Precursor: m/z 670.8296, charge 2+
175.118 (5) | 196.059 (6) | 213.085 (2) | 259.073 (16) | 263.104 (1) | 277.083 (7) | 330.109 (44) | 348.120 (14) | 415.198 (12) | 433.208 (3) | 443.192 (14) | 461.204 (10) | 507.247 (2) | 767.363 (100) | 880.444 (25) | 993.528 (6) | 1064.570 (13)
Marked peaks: 175.118 [y1], 213.085 [b2-CH4SO], 259.073 [b2-H2O], 277.083 [b2], 330.109 [b3-H2O], 348.120 [b3], 433.208 [a4], 443.192 [b4-H2O], 461.204 [b4], 507.247 [y5], 767.363 [y7], 880.444 [y8], 993.528 [y9], 1064.570 [y10]
Putative IDs: {"EM[Oxidation]ALLPYSSTGR": "80%", "EM[Oxidation]ALLPYSSSAR": "10%"}

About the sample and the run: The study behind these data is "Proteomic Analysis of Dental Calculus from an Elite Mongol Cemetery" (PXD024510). Dental calculus demineralised and proteins extracted by SP3 modified for calculus, trypsin digestion; nanoLC on C18 HSS T3 column, Q Exactive or Q Exactive HF, data-dependent top-12 HCD. The sample: organism: Homo sapiens; material: dental calculus (archaeological); extract: SP3 protein extraction, trypsin digest. Protease used: trypsin.